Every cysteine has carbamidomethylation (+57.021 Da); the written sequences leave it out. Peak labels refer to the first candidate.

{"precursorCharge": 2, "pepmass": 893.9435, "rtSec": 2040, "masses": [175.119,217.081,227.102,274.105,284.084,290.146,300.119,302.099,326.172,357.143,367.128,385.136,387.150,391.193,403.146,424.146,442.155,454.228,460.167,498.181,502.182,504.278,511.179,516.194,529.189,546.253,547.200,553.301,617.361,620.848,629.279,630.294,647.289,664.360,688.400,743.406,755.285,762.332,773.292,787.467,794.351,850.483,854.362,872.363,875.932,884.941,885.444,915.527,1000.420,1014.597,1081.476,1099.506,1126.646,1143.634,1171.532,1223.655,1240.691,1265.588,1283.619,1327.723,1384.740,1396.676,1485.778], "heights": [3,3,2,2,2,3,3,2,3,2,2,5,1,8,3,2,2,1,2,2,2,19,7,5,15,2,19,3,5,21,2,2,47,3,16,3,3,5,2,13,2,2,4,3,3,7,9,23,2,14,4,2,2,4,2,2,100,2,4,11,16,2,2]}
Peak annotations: 175.119 y1 +R, 290.146 y2 +D, 391.193 y3 +T, 504.278 y4 +L, 617.361 y5 +I, 688.400 y6 +A, 787.467 y7 +V, 915.527 y8 +Q, 1014.597 y9 +V, 1143.634 y10 +E, 1240.691 y11 +P, 620.848 y11++, 1327.723 y12 +S, 664.360 y12++, 1384.740 y13 +G, 1485.778 y14 +T, 743.406 y14++, 302.099 b3 +EGD, 403.146 b4 +T, 460.167 b5 +G, 547.200 b6 +S, 773.292 b8 +PE, 872.363 b9 +V, 1000.420 b10 +Q, 1283.619 b13 +VAI, 1223.655 y11-NH3, 284.084 b3-H2O, 385.136 b4-H2O, 442.155 b5-H2O, 529.189 b6-H2O, 755.285 b8-H2O, 854.362 b9-H2O, 1081.476 b11-H2O, 1265.588 b13-H2O, 274.105 a3, 884.941 precursor-H2O++, 217.081 DT internal, 227.102 PE internal, 326.172 PEV internal, 454.228 PEVQ internal, 553.301 PEVQV internal, 885.444 precursor-H2O++ isotope
Top candidate: EGDTGSPEVQVAILTDR
Posterior probability: 99%
Molecular formula: C74H123N21O30
Theoretical neutral mass: 1785.8745 Da
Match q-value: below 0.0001
Source protein: Small ribosomal subunit protein uS15 (rpsO, A0A0D8FVU7)
Position in protein: 15-31
Residues the ladder does not order: E1-D3

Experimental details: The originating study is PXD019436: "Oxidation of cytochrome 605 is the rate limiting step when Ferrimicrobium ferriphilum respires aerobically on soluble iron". The sample under study is from Ferrimicrobium acidiphilum DSM 19497. Sample details: strain: DSM 19497; material: cells. Protease: trypsin. How were the spectra acquired? On Orbitrap Fusion, using HCD.